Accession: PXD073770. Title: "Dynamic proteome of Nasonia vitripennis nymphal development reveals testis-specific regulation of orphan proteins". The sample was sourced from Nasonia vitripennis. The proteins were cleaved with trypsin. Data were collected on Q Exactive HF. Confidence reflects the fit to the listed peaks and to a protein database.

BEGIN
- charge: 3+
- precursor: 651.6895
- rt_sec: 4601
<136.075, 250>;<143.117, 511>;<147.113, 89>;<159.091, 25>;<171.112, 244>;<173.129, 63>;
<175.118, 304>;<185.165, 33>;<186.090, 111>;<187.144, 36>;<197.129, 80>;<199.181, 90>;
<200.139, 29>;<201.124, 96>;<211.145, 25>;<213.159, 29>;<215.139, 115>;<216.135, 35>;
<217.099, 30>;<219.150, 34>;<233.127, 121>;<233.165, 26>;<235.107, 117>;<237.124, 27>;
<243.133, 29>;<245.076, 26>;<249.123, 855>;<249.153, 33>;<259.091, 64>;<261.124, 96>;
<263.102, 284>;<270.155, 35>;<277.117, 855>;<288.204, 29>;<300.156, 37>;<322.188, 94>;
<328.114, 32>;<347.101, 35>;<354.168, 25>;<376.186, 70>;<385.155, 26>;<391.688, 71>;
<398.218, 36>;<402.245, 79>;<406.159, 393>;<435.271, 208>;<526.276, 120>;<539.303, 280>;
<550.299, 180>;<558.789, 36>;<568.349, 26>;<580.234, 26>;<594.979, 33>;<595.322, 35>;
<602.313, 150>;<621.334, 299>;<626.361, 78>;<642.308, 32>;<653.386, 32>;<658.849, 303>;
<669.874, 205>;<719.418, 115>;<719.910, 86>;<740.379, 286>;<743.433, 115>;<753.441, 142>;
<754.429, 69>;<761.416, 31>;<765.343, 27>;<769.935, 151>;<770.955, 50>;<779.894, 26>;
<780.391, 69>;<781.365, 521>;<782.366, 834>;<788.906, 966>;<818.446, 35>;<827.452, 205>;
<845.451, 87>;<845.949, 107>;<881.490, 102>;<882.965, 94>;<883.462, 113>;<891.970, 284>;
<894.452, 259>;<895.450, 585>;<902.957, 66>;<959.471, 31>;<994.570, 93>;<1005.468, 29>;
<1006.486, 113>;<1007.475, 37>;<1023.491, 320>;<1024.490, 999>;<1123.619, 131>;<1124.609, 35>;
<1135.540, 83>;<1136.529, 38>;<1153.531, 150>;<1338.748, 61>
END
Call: GLEDTVSKELQTLHNLR
Confidence: fairly confident, 90%
Mods: none
Chemical formula: C83H141N25O29
Theoretical neutral mass: 1952.0327 Da
Precursor error: +7.1 ppm
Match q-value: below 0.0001
Precursor neutral mass: 1952.047 Da
Explained peaks: 143.117 = a2 | 171.112 = b2 | 175.118 = y1 | 270.155 = y4^2+ | 288.204 = y2 | 300.156 = b3 | 402.245 = y3 | 539.303 = y4 | 594.979 = y15^3+ | 626.361 = y10^2+ | 669.874 = y11^2+ | 719.418 = y12^2+ | 753.441 = y6 | 761.416 = y13-NH3^2+ | 769.935 = y13^2+ | 818.446 = y14-H2O^2+ | 827.452 = y14^2+ | 881.490 = y7 | 882.965 = y15-H2O^2+ | 883.462 = y15-NH3^2+ | 891.970 = y15^2+ | 959.471 = b9 | 994.570 = y8 | 1123.619 = y9 | 1338.748 = y11